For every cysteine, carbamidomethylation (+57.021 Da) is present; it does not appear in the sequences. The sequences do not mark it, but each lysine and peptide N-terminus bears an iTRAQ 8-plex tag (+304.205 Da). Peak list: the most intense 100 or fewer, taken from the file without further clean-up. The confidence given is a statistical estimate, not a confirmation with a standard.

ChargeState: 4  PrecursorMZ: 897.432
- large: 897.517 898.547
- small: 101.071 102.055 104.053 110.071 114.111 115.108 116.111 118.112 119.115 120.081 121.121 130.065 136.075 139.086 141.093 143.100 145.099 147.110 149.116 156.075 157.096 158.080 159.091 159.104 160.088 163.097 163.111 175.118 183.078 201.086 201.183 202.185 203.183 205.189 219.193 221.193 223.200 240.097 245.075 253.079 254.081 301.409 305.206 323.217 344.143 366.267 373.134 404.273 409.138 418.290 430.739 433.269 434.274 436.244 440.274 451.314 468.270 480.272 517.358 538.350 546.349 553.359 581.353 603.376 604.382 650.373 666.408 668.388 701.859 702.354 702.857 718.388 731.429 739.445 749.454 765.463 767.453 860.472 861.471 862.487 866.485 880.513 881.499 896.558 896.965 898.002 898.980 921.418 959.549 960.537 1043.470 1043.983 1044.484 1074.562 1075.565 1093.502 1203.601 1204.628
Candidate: QIGQEVDEQAVMLDDFGHEMENTQSK
Match probability: 99%
Modified residues: only the fixed ones
Formula: C137[13C]14H240N40[15N]2O54S2
Calculated monoisotopic mass: 3585.7177 Da
Share of listed intensity explained: 32%
Protein match: Syntaxin-6 (C7M84_018895, A0A423SGC6)
Position in protein: 209-234
Neutral mass: 3585.699 Da
Order not shown by the fragments: Q9-V11, M12-L13, D14-E21
Marked peaks:
mz,ion
451.314,y(1)+ +K
538.350,y(2)+ +S
666.408,y(3)+ +Q
767.453,y(4)+ +T
881.499,y(5)+ +N
921.418,y(13)++
1043.470,y(15)++ +ML
433.269,b(1)+ +Q
546.349,b(2)+ +I
603.376,b(3)+ +G
731.429,b(4)+ +Q
860.472,b(5)+ +E
959.549,b(6)+ +V
1074.562,b(7)+ +D
1203.601,b(8)+ +E
749.454,y(4)-H2O+
344.143,int(EVD)
373.134,int(DEQ)
101.071,imm Q
102.055,imm E
104.053,imm M
110.071,imm H
114.111,tag reporter
115.108,tag reporter
116.111,tag reporter
118.112,tag reporter
119.115,tag reporter
121.121,tag reporter
434.274,b(1)+ 13C
861.471,b(5)+ 13C
1075.565,b(7)+ 13C

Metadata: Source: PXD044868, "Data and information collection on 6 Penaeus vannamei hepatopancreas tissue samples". Taxonomy: Penaeus vannamei. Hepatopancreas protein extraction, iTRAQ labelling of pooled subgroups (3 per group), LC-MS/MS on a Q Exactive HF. Sample details: material: hepatopancreas; treatment: white spot syndrome virus infection; time: 12 h post infection. Protease for the digest: trypsin. Which instrument? Q Exactive HF.